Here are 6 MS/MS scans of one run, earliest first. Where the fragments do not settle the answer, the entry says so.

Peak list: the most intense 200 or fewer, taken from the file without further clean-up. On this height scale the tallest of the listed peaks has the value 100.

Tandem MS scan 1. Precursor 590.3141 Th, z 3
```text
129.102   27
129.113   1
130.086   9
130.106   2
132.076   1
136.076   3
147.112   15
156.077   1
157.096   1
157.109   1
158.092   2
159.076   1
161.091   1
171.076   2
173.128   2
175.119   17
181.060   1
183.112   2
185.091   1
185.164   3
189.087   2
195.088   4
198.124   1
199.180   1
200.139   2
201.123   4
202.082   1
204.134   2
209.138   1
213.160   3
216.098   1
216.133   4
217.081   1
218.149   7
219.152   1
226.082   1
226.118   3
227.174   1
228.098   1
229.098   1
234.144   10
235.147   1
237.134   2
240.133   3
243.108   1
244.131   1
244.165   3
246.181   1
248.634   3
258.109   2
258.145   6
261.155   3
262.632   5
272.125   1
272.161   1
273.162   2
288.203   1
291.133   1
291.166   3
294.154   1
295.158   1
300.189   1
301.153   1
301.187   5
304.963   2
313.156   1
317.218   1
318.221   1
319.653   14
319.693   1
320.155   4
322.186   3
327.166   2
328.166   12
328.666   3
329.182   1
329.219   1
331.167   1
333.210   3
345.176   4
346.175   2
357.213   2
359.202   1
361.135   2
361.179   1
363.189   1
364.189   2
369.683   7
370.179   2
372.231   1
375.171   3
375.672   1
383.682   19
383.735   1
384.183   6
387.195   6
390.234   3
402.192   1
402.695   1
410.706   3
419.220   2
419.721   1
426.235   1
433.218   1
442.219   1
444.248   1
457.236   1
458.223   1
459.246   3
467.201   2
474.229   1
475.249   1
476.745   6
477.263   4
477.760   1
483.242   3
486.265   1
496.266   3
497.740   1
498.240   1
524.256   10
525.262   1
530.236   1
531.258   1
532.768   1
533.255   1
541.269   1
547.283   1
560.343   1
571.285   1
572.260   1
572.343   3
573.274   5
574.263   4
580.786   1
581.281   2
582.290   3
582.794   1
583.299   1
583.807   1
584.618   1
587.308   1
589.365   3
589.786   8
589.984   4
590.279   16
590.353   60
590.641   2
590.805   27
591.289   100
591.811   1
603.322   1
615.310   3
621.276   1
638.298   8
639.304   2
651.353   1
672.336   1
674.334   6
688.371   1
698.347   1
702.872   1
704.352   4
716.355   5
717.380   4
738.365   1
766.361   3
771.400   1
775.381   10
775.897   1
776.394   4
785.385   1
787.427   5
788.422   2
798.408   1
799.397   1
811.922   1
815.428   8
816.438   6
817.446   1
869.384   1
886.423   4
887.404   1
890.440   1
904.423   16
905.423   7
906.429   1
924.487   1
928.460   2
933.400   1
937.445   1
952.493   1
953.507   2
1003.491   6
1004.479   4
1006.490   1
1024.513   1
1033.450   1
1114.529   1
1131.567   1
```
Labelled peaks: 129.102 -> y1-H2O, 129.113 -> a1, 130.086 -> y1-NH3, 130.106 -> y1-H2O iso1, 147.112 -> y1, 200.139 -> y2-H2O, 201.123 -> y2-NH3, 218.149 -> y2, 219.152 -> y2 iso1, 329.182 -> y3-H2O, 457.236 -> y4-H2O, 458.223 -> y4-NH3, 475.249 -> y4, 476.745 -> b8²⁺, 477.263 -> y8²⁺, 477.760 -> y8²⁺ iso1, 486.265 -> b4, 589.984 -> p³⁺, 615.310 -> b5, 698.347 -> b6-H2O, 716.355 -> b6, 717.380 -> y6, 775.897 -> b13²⁺, 776.394 -> b13²⁺ iso1, 787.427 -> a7, 815.428 -> b7, 816.438 -> b7 iso1, 817.446 -> b7 iso2, 953.507 -> y8
Possible peptides:
  RVTEETVHVNKQEAK via the M+1 peak | 99%
Modifications: none; Molecular formula: C74H126N24O26; Calculated mass: 1766.9275 Da; Bonds covered: 9 of 14

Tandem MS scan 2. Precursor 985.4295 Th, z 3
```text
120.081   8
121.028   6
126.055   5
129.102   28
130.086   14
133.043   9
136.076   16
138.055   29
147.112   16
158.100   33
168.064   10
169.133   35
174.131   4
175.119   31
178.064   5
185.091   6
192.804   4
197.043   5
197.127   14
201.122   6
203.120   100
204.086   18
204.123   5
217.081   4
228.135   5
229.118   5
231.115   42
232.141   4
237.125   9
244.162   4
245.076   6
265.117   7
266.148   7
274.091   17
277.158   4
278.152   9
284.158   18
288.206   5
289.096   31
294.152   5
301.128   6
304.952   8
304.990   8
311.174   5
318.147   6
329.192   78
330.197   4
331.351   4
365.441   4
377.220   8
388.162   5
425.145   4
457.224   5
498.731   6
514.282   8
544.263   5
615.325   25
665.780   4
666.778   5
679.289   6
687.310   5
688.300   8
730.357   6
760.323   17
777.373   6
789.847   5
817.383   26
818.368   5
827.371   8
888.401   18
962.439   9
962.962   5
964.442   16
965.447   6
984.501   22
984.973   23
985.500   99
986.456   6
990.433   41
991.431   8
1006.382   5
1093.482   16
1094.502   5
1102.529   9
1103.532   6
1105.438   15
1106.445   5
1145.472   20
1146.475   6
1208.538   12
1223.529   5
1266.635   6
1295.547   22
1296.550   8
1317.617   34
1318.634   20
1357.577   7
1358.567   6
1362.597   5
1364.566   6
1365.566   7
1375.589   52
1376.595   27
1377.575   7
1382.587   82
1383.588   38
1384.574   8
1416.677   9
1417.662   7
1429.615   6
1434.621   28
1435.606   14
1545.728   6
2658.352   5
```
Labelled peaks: 120.081 -> immonium F, 129.102 -> y1-H2O, 130.086 -> y1-NH3, 136.076 -> immonium Y, 147.112 -> y1, 169.133 -> internal PV-CO, 185.091 -> internal PS, 197.127 -> internal PV, 203.120 -> a2, 204.123 -> a2 iso1, 217.081 -> internal SE, 231.115 -> b2, 245.076 -> internal DE, 266.148 -> internal PVS-H2O, 278.152 -> y2, 284.158 -> internal PVS, 301.128 -> internal HY, 318.147 -> b3, 377.220 -> y3, 514.282 -> y4, 615.325 -> y5, 679.289 -> b13-H2O²⁺, 688.300 -> b13²⁺, 730.357 -> y6, 789.847 -> y14²⁺, 817.383 -> y7, 827.371 -> b8, 962.439 -> a9, 964.442 -> y8, 965.447 -> y8 iso1, 990.433 -> b9, 991.431 -> b9 iso1, 1093.482 -> y9, 1208.538 -> y10, 1295.547 -> y11, 1296.550 -> y11 iso1, 1357.577 -> b13-H2O, 1364.566 -> y12-H2O, 1365.566 -> y12-NH3, 1375.589 -> b13, 1376.595 -> b13 iso1, 1382.587 -> y12, 1383.588 -> y12 iso1
Possible peptides:
  MVSSEGVHYPSSNPVSSDEFSDTHVMK via the M+1 peak | 98%
Modifications: none; Molecular formula: C125H189N33O46S2; Calculated mass: 2952.2906 Da; Bonds covered: 17 of 26

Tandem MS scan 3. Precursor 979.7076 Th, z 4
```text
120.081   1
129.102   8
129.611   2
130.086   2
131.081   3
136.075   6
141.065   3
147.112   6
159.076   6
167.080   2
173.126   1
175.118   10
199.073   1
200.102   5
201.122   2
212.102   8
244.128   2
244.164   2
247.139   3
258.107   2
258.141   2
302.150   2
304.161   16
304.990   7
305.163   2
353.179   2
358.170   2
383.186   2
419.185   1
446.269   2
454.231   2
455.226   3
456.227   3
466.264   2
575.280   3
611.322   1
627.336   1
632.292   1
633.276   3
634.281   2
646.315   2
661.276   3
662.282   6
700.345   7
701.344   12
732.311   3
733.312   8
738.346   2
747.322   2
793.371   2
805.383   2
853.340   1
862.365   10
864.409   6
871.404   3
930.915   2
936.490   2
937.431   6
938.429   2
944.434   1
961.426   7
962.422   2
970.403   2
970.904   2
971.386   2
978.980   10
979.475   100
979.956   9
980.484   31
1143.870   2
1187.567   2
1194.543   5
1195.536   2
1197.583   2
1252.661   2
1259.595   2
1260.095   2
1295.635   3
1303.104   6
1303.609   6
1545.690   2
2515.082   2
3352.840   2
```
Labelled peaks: 120.081 -> immonium F, 131.081 -> a2, 141.065 -> b2-H2O, 159.076 -> b2, 175.118 -> y1, 212.102 -> b3-H2O, 258.107 -> internal GAE, 304.161 -> y2, 305.163 -> y2 iso1, 358.170 -> b4, 419.185 -> y3, 575.280 -> y5, 646.315 -> y6, 793.371 -> y7, 871.404 -> y17²⁺, 930.915 -> y18-H2O²⁺, 937.431 -> y9, 938.429 -> y9 iso1, 1194.543 -> y12, 1195.536 -> y12 iso1, 1259.595 -> y24²⁺, 1260.095 -> y24²⁺ iso1, 1303.104 -> y25²⁺, 1303.609 -> y25²⁺ iso1, 1545.690 -> y15
Possible peptides:
  GTAQESQEAASHISPELNVSHPVHDVGAEGSFAGVDER via the M+1 peak | 90%
Modifications: none; Molecular formula: C164H252N50O62; Calculated mass: 3913.8103 Da; Bonds covered: 14 of 37

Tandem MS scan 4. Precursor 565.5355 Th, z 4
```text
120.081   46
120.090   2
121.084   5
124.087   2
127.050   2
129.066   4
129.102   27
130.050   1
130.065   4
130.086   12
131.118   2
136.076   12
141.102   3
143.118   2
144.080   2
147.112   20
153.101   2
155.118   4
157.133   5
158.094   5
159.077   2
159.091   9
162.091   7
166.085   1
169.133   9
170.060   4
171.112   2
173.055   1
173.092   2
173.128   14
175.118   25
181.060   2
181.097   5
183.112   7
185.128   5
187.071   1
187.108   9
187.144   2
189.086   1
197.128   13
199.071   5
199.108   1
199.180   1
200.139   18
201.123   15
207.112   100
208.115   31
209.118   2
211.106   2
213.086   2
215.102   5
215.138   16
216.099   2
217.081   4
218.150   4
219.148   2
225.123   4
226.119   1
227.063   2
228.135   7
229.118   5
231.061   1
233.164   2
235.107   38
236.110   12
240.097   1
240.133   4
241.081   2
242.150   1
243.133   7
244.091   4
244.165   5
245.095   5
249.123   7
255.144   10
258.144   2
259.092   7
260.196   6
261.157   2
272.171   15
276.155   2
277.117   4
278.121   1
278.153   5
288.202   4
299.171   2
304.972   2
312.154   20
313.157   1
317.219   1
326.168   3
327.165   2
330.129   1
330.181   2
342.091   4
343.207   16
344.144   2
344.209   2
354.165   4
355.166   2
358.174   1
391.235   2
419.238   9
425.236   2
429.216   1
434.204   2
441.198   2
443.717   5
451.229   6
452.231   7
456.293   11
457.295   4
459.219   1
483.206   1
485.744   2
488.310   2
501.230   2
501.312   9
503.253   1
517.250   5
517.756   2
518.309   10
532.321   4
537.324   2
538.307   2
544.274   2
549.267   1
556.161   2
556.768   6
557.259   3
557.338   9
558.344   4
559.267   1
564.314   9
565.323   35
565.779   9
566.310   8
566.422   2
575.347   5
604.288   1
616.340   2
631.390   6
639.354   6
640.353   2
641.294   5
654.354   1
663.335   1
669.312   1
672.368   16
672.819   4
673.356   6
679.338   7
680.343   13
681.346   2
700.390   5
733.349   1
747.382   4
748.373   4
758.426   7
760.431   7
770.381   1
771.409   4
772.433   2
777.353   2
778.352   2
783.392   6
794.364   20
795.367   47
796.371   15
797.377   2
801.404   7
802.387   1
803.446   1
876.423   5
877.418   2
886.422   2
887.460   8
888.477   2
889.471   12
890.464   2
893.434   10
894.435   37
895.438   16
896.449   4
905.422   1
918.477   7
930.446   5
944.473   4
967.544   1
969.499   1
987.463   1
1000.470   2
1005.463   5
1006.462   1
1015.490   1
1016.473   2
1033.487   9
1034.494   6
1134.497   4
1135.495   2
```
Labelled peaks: 120.081 -> immonium F, 121.084 -> immonium F iso1, 158.094 -> y1-NH3, 175.118 -> y1, 183.112 -> b2-NH3, 200.139 -> b2, 255.144 -> y2-NH3, 272.171 -> y2, 312.154 -> internal PVD, 313.157 -> internal PVD iso1, 343.207 -> y3, 344.209 -> y3 iso1, 425.236 -> internal PVDL, 443.717 -> b8²⁺, 456.293 -> y4, 457.295 -> y4 iso1, 459.219 -> internal DFPV, 517.250 -> b9²⁺, 517.756 -> b9²⁺ iso1, 556.768 -> b10-H2O²⁺, 557.259 -> b10-NH3²⁺, 557.338 -> y5, 558.344 -> y5 iso1, 654.354 -> y6-H2O, 669.312 -> internal PVDLED, 672.368 -> y6, 672.819 -> b12²⁺, 771.409 -> b7, 783.392 -> y7-H2O, 801.404 -> y7, 886.422 -> b8, 1015.490 -> b9-H2O, 1016.473 -> b9-NH3, 1033.487 -> b9, 1034.494 -> b9 iso1
Possible peptides:
  KAKGEEQDFPVDLEDTIAPR via the M+1 peak | 99%
Modifications: none; Molecular formula: C98H156N26O35; Calculated mass: 2257.1226 Da; Bonds covered: 12 of 19

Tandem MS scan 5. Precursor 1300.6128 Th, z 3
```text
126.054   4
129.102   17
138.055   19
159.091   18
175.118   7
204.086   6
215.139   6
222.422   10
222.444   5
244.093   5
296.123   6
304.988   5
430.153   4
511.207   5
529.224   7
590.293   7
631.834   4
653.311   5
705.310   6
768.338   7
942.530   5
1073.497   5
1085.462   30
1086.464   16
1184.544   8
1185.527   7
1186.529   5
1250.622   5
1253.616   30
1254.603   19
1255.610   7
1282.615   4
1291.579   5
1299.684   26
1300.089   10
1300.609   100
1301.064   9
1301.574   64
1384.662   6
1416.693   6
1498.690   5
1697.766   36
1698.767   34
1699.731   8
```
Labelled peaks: 129.102 -> y1-H2O, 159.091 -> immonium W, 430.153 -> b4, 511.207 -> b5-H2O, 529.224 -> b5, 653.311 -> y5, 768.338 -> y6, 1085.462 -> y9, 1086.464 -> y9 iso1, 1384.662 -> y12, 1697.766 -> y15, 1698.767 -> y15 iso1
Possible peptides:
  EGENVKPVNSGTWVASNSELTPSESLVTTDDETFEK via the M+3 peak | 55%

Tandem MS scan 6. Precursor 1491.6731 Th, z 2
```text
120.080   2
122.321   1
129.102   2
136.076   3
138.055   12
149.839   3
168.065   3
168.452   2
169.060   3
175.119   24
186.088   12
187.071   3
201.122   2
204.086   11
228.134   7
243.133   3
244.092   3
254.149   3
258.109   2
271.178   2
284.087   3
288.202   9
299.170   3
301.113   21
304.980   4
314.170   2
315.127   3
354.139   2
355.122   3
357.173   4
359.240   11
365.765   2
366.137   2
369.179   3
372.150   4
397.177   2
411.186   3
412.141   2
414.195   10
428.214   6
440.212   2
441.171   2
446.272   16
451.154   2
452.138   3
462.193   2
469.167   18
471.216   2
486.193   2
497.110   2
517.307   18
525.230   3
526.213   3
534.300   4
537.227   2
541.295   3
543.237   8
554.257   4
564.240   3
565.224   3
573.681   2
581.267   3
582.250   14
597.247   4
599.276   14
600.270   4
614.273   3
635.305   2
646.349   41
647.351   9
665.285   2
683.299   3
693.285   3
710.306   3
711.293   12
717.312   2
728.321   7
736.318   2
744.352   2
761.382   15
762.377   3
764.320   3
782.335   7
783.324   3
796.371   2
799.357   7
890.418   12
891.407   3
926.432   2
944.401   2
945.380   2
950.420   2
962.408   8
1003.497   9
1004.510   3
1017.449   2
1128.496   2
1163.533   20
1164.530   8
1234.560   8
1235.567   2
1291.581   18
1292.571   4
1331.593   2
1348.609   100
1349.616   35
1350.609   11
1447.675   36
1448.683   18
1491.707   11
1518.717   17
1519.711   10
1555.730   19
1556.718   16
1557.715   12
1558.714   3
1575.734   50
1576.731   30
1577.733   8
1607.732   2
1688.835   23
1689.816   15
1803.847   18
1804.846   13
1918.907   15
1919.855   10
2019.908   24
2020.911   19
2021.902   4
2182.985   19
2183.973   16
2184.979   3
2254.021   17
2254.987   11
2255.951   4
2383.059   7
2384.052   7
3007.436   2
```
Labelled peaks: 136.076 -> immonium Y, 169.060 -> b2-NH3, 175.119 -> y1, 186.088 -> b2, 187.071 -> internal DA, 228.134 -> internal NL, 243.133 -> internal LE, 244.092 -> internal QD, 271.178 -> y2-NH3, 284.087 -> b3-NH3, 288.202 -> y2, 299.170 -> internal ANL, 301.113 -> b3, 314.170 -> internal LEA, 315.127 -> internal QDA, 354.139 -> b4-H2O, 355.122 -> b4-NH3, 357.173 -> internal NLE, 359.240 -> y3, 372.150 -> b4, 414.195 -> internal DANL, 428.214 -> internal ANLE, 446.272 -> y4, 469.167 -> b5-NH3, 486.193 -> b5, 517.307 -> y5, 581.267 -> b6-H2O, 582.250 -> b6-NH3, 599.276 -> b6, 646.349 -> y6, 647.351 -> y6 iso1, 710.306 -> b7-H2O, 711.293 -> b7-NH3, 728.321 -> b7, 744.352 -> y7-NH3, 761.382 -> y7, 782.335 -> b8-NH3, 799.357 -> b8, 890.418 -> y8, 944.401 -> b9-H2O, 945.380 -> b9-NH3, 962.408 -> b9, 1003.497 -> y9, 1163.533 -> y10, 1164.530 -> y10 iso1, 1234.560 -> y11, 1235.567 -> y11 iso1, 1291.581 -> y12, 1331.593 -> y13-NH3, 1348.609 -> y13, 1349.616 -> y13 iso1, 1350.609 -> y13 iso2, 1447.675 -> y14, 1448.683 -> y14 iso1, 1518.717 -> y15, 1519.711 -> y15 iso1, 1575.734 -> y16, 1576.731 -> y16 iso1, 1577.733 -> y16 iso2, 1688.835 -> y17, 1803.847 -> y18, 1804.846 -> y18 iso1, 2019.908 -> y20, 2020.911 -> y20 iso1, 2021.902 -> y20 iso2, 2182.985 -> y21, 2183.973 -> y21 iso1, 2184.979 -> y21 iso2, 2254.021 -> y22, 2383.059 -> y23, 2384.052 -> y23 iso1
Possible peptides:
  GQDANLEAYTDDLGAVGGAC(cam)LEDEASALR via the M+1 peak | 99%
Modifications: carbamidomethylation on C20; Molecular formula: C122H193N35O50S; Calculated mass: 2980.3356 Da; Bonds covered: 26 of 28

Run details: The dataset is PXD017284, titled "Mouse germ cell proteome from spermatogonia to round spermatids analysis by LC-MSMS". Sample organism: Mus musculus. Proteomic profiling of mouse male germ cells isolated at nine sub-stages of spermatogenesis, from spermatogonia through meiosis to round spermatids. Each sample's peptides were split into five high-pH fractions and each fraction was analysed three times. Sample conditions: material: male germ cells; fraction: fraction 1. The proteins underwent trypsin digestion. Instrument used: Q Exactive HF. Fragmentation used: HCD.